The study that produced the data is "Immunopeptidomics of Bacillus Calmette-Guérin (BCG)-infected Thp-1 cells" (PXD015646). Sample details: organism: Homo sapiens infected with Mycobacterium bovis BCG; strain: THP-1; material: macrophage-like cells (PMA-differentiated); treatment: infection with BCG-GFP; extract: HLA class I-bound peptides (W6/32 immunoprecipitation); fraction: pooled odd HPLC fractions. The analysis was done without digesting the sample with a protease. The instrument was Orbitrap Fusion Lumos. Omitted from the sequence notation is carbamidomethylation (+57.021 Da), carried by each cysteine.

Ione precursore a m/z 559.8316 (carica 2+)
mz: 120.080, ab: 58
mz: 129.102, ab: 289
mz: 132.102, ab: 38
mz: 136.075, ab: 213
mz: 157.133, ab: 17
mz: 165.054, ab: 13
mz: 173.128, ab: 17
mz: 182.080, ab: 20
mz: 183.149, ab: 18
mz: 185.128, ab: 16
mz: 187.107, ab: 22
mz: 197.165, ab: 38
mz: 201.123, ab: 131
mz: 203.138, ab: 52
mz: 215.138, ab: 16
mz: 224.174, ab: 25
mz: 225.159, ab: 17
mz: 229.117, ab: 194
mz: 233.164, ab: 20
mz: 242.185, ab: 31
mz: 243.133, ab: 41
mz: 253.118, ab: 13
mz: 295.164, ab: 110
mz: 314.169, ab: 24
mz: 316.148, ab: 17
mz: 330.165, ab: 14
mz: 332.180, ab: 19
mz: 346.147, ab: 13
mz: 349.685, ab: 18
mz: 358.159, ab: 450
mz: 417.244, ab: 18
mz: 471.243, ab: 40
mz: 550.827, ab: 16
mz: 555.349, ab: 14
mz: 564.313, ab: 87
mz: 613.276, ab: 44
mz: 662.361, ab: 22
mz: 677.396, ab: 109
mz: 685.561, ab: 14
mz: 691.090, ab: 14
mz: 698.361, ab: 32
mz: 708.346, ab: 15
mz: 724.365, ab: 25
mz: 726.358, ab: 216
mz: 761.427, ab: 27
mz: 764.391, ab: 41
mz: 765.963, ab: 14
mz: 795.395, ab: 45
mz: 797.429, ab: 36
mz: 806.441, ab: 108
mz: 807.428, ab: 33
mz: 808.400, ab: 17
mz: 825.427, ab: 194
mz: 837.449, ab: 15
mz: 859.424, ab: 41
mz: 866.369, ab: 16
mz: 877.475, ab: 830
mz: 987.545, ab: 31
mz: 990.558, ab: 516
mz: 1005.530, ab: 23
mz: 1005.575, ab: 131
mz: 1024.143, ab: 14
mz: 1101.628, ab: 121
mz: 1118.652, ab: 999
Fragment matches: 120.080 immonium F, 132.102 y1, 224.174 b2-H2O, 225.159 b2-NH3, 242.185 b2, 314.169 LAE internal, 417.244 y3, 550.827 precursor-H2O++, 555.349 b5, 564.313 y4, 677.396 y5, 806.441 y6, 877.475 y7, 990.558 y8, 1118.652 precursor
Call: KLAELFERL
Conf.: 98%
Next best: none close
Mods: none; Molecular formula: C52H87N13O14; Error: -0.8 ppm; Matched intensity: 49%; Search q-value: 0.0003; Neutral mass: 1117.649 Da; Order not shown by the fragments: E7-R8